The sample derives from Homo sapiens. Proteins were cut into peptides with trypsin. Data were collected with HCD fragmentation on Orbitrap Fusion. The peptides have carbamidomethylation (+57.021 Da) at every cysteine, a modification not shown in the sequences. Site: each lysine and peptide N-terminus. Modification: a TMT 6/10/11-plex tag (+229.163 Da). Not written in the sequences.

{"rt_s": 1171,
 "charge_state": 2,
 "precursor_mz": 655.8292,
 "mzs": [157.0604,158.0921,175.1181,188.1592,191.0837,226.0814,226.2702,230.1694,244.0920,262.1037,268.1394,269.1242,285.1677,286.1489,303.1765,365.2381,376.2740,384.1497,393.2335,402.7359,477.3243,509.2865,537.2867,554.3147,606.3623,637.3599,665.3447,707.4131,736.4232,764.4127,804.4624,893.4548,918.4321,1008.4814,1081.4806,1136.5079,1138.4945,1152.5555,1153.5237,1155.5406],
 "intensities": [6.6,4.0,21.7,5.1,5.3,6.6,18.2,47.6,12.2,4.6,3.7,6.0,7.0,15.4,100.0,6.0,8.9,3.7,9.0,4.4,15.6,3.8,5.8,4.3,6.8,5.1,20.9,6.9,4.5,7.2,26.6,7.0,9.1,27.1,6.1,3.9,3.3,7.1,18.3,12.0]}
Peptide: YGSQVEDQR (99%)
PTMs: only the fixed ones
Intensity explained: 61%
Bond coverage: 7 of 8
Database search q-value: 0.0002
From protein: Insulin-like growth factor 1 receptor (IGF1R, P08069)
Protein's organism: Homo sapiens
Stretches of unproven order: G2-S3
Fragment assignments:
y2	303.1765
cleaved tag	230.1694
b7	1008.4814
y1	175.1181
b4	665.3447
y2-NH3	286.1489
int DQ	244.0920
y8	918.4321
b1	393.2335
b5	764.4127
b6	893.4548
y2-H2O	285.1677
a1	365.2381
b3	537.2867
y1-NH3	158.0921
a3	509.2865